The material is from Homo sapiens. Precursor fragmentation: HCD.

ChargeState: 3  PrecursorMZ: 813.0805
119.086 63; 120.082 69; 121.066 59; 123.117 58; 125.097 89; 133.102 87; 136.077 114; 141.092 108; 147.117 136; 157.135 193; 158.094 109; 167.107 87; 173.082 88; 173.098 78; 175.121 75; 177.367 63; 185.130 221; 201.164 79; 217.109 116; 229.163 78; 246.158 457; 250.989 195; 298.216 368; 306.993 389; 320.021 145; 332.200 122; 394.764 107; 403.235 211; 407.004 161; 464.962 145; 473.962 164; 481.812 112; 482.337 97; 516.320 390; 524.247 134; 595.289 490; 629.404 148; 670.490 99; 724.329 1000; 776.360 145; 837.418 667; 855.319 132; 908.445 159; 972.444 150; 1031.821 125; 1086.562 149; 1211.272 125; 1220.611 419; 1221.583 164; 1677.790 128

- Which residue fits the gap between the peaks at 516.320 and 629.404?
  The two peaks differ by 113.084; this matches leucine or isoleucine (L/I), residue mass 113.084.

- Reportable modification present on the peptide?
  No reportable modification.

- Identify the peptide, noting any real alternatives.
  AILFAIGGWSGGSPTNAIEAYDAR
Estimated probability: 0.99

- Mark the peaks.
  120.08 (imm. F); 136.08 (imm. Y); 157.14 (a(2)+); 158.09 (y(1)-NH3+); 175.12 (y(1)+); 185.13 (b(2)+); 246.16 (y(2)+); 298.22 (b(3)+); 332.20 (internal LFA); 516.32 (b(5)+); 524.25 (y(4)+); 595.29 (y(5)+); 629.40 (b(6)+); 724.33 (y(6)+); 837.42 (y(7)+); 908.45 (y(8)+); 1220.61 (y(11)+); 1677.79 (y(16)-NH3+)

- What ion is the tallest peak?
  The signal at m/z 724.329 is annotated y(6)+: the last 6 residues (EAYDAR), charge 1+.

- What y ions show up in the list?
  y1, y2, y4, y5, y6, y7, y8 and y11.

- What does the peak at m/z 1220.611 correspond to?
  Peak at m/z 1220.611, assigned y(11)+: the last 11 residues (PTNAIEAYDAR), charge 1+.

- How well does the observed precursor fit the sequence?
  Calculated m/z 813.0764 implies an error of +5.0 ppm.